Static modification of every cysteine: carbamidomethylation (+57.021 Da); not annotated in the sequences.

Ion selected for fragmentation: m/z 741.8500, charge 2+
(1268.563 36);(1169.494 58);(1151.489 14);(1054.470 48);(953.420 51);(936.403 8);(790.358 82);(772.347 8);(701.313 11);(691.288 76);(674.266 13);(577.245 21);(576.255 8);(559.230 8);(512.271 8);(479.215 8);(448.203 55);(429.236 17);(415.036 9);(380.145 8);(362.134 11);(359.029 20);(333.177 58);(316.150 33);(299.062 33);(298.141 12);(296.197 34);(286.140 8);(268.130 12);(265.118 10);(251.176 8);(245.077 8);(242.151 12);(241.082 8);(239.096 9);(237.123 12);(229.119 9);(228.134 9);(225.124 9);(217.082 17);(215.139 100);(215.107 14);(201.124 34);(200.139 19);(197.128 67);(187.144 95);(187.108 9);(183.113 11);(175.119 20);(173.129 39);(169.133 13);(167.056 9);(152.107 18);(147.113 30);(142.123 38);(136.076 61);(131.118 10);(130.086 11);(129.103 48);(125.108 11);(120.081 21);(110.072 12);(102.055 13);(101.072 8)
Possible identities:
* LTVDTYVNEN[Deamidated]GEK (prob. 0.99)
Mods: deamidation on N10
Molecular formula: C63H99N15O26
Calculated monoisotopic mass: 1481.6886 Da
Mass error: -2.1 ppm
Cleavages seen: 10 of 12
From protein: Protein-glutamine gamma-glutamyltransferase 4 (TGM4, P49221)
Protein's organism: Homo sapiens
Peak identities:
  147.113 y1
  333.177 y3
  448.203 y4
  577.245 y5
  691.288 y6
  790.358 y7
  953.420 y8
  1054.470 y9
  1169.494 y10
  1268.563 y11
  215.139 b2
  429.236 b4
  129.103 y1-H2O
  130.086 y1-NH3
  316.150 y3-NH3
  559.230 y5-H2O
  674.266 y6-NH3
  772.347 y7-H2O
  1151.489 y10-H2O
  197.128 b2-H2O
  296.197 b3-H2O
  512.271 b5-H2O
  187.144 a2
  173.129 int. TV-CO
  183.113 int. TV-H2O
  201.124 int. TV
  217.082 int. DT
  237.123 int. TY-CO
  245.077 int. EN[Deamidated]
  265.118 int. TY
  362.134 int. DTY-H2O
  380.145 int. DTY
  479.215 int. VDTY
  102.055 Imm-E
  136.076 Imm-Y

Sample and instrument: Material from Homo sapiens was analysed. Conditions of this sample: material: prostate tissue, FFPE radical prostatectomy; method: Super-SILAC spike-in standard, Q Exactive; extract: whole cell protein extract, FASP digest, SAX fractionation. MS2 fragmentation method: HCD.